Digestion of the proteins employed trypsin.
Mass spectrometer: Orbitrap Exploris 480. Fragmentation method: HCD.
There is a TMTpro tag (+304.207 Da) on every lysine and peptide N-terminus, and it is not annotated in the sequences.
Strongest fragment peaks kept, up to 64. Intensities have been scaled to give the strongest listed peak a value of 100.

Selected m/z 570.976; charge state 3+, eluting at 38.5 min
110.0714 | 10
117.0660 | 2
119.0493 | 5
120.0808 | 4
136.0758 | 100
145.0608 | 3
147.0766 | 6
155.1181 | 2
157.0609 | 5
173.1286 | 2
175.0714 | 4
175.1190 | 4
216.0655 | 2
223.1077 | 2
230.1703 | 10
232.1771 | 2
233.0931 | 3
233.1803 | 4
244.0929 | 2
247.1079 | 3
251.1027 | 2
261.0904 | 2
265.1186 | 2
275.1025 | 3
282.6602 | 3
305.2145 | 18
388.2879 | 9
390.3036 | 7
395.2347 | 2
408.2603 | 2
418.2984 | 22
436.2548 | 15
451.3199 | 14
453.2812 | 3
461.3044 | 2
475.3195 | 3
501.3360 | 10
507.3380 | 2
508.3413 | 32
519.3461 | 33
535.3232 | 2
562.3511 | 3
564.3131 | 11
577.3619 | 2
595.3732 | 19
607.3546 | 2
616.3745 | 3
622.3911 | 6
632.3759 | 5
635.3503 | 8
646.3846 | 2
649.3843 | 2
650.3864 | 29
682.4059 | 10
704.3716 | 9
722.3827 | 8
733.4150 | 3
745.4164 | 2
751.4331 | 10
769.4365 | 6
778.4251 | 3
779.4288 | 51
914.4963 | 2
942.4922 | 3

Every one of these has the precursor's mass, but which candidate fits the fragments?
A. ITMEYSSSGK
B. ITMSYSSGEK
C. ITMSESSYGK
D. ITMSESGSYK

Answer: A
Matched b and y fragment ions: 10 for A, 4 for B, 5 for C and 4 for D.

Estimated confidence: very high
Annotated peaks: 117.0660 is int. SG-CO, 136.0758 is imm. Y, 145.0608 is int. SG, 147.0766 is int. SS-CO, 157.0609 is int. SS-H2O, 175.0714 is int. SS, 223.1077 is int. YS-CO, 233.0931 is int. TM, 251.1027 is int. YS, 261.0904 is int. ME, 305.2145 is tag ion, 390.3036 is a1, 418.2984 is b1, 451.3199 is y1, 501.3360 is b2-H2O, 508.3413 is y2, 519.3461 is b2, 577.3619 is y3-H2O, 595.3732 is y3, 622.3911 is a3, 632.3759 is b3-H2O, 650.3864 is b3, 682.4059 is y4, 751.4331 is y5-H2O, 769.4365 is y5, 779.4288 is b4, 914.4963 is y6-H2O, 942.4922 is b5